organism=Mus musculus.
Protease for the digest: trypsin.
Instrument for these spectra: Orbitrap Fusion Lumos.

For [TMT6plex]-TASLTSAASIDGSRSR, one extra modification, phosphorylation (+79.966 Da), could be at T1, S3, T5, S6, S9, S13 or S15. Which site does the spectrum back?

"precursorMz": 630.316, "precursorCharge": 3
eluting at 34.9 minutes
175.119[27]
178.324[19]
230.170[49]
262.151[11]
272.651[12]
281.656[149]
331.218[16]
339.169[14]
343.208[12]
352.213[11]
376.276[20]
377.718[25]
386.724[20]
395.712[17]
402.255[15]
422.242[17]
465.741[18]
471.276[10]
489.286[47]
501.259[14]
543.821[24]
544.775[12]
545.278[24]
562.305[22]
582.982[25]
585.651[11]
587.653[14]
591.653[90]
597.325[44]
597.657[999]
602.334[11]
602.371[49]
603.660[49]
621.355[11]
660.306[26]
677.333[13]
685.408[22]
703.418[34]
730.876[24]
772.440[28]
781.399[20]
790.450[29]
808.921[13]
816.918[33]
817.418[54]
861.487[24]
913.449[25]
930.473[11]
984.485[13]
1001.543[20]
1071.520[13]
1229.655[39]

Judged by b6+ at 790.450 and b7+ at 861.487, the fit is to S9 and not to S6. The signal assigned to b5+ at 703.418, b6+ at 790.450 and b7+ at 861.487 is compatible with S9 and not with T5. What is seen for y5++ at 281.656, y7++ at 395.712 and y5+ at 562.305 fits S9 and does not fit S13. Modification site S9, peptide [TMT6plex]-TASLTSAAS[Phospho]IDGSRSR.

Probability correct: 0.99
Peak assignments: p-H3PO4+++ 597.657, y5++ 281.656, b4+ 602.371, tag ion 230.170, b3+ 489.286, b11-H3PO4+ 1229.655, b5+ 703.418, b6+ 790.450, b6-H2O+ 772.440, y1+ 175.119, y6-NH3+ 660.306, b7+ 861.487, y5-NH3+ 545.278, y15-H3PO4++ 730.876, y5+ 562.305, b5-H2O+ 685.408, b9-H3PO4+ 1001.543, y9-H3PO4++ 465.741, y7++ 395.712, b1+ 331.218, b2+ 402.255, y6++ 339.169, y10-H3PO4++ 501.259, y6+ 677.333, b15-H3PO4++ 808.921, y11-H3PO4++ 544.775, y5-H2O++ 272.651, y2+ 262.151, y9-H3PO4+ 930.473, b3-H2O+ 471.276